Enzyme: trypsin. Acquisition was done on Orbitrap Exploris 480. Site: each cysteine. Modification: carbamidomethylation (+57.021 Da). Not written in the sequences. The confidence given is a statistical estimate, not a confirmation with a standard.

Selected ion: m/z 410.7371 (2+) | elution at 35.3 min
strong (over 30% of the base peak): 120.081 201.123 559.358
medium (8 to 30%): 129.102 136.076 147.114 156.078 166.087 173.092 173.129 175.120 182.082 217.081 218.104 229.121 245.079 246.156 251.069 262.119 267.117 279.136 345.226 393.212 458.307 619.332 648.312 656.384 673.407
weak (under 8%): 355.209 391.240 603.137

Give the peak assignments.
175.120 y1 +R, 246.156 y2 +A, 345.226 y3 +V, 458.307 y4 +L, 559.358 y5 +T, 673.407 y6 +N, 262.119 b2 +FN, 120.081 imm. F

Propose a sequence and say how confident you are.
FNTLVAR, 0.99

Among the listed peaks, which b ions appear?
b2.

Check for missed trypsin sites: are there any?
No.

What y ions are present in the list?
y1, y2, y3, y4, y5 and y6.